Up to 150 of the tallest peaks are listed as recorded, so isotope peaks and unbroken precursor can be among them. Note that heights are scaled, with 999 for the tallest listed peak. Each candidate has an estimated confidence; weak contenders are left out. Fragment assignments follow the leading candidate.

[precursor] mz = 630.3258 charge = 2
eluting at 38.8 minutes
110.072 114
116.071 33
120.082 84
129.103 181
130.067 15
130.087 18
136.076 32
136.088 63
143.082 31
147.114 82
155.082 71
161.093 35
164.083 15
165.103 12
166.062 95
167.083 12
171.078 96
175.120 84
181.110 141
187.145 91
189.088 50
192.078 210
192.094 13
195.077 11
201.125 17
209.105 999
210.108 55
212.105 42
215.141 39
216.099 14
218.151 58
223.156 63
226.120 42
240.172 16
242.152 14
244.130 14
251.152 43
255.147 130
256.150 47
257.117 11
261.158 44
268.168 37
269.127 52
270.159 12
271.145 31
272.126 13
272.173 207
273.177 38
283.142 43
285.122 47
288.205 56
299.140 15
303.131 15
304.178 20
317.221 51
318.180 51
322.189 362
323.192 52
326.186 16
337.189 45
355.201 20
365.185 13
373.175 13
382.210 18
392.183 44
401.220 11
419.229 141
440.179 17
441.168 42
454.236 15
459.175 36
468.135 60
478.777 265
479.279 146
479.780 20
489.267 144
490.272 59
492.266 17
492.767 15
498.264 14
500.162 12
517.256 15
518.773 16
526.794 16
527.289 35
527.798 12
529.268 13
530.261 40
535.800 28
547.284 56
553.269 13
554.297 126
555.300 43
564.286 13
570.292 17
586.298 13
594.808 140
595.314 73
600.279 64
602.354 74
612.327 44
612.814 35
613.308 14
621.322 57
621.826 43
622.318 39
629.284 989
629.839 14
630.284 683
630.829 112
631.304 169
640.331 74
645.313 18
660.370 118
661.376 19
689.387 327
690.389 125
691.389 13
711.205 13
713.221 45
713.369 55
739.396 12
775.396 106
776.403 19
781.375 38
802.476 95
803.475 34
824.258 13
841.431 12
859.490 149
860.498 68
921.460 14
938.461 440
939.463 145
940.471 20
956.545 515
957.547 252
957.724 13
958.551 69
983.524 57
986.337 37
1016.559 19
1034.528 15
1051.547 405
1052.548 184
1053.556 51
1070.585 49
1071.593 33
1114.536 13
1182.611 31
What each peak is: 209.105 b2; 938.461 y8; 1051.547 y9; 322.189 b3; 1052.548 y9 M+1; 129.103 y1-H2O; 939.463 y8 M+1; 181.110 a2; 419.229 y4; 594.808 y10²⁺; 660.370 y6; 110.072 imm(H); 775.396 y7; 147.114 y1; 595.314 y10²⁺ M+1; 600.279 b5; 223.156 int(HI-CO); 621.322 prec-H2O²⁺; 547.284 y5; 210.108 b2 M+1; 713.369 b6; 323.192 b3 M+1; 318.180 y3; 1053.556 y9 M+2; 261.158 y2; 392.183 int(IYD); 621.826 prec-H2O²⁺ M+1; 251.152 int(HI); 530.261 y5-NH3; 136.076 imm(Y); 940.471 y8 M+2; 304.178 b3-H2O; 661.376 y6 M+1; 776.403 y7 M+1; 130.087 y1-NH3; 1034.528 y9-NH3; 244.130 y2-NH3; 242.152 int(IQ); 586.298 y10-NH3²⁺; 529.268 y5-H2O; 841.431 b7; 401.220 y4-H2O
ID: AHIYDIQTGNK
Confidence in the match: 0.99
Modifications: none
Molecular formula: C55H86N16O18
Calculated monoisotopic mass: 1258.6306 Da
Error: +5.1 ppm
Share of listed intensity explained: 37%
Measured neutral mass: 1258.637 Da
Order not fixed by the main ion series: none

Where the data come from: The sample was taken from Homo sapiens. Acquired with HCD fragmentation.